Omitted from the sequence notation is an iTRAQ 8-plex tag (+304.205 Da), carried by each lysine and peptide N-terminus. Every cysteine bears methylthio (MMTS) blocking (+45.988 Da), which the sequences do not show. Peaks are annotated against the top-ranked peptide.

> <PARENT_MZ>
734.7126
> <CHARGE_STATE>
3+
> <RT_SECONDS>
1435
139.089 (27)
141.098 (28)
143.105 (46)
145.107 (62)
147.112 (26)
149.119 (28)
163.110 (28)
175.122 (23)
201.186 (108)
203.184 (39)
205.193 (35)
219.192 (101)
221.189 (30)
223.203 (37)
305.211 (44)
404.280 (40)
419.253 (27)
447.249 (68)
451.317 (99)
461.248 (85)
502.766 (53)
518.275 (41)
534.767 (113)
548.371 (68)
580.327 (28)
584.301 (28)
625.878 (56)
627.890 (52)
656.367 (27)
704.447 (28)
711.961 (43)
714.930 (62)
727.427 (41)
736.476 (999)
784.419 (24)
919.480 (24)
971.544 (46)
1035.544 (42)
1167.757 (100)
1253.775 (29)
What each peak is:
451.317  y1 +K
548.371  y2 +P
1035.544  y6
518.275  y6^2
404.280  b1 +V
656.367  b3 +HD
784.419  b5 +AG
461.248  b6^2 +H
534.767  b7^2 +M(+15.99)
584.301  b8^2 +V
971.544  y6-64
305.211  intact tag
Best hit: VHDAGHM(+15.99)VPM(+15.99)DQPK (very strong)
Modified residues: oxidation on M7 and oxidation on M10; Elemental formula: C80[13C]14H152N26[15N]2O28S2; Calculated monoisotopic mass: 2201.1183 Da; Precursor error: -1.0 ppm; Intensity explained: 23%; Bonds covered: 8 of 13; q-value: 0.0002; Neutral mass: 2201.116 Da

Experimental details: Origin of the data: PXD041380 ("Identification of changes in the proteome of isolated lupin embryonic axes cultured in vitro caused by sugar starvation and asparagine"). Species listed for the study: Lupinus albus and Lupinus mutabilis. The sample: material: embryonic axes; time: 96 h in vitro culture; medium: Heller medium. Proteins were subjected to digestion with trypsin. Data were collected on Q Exactive.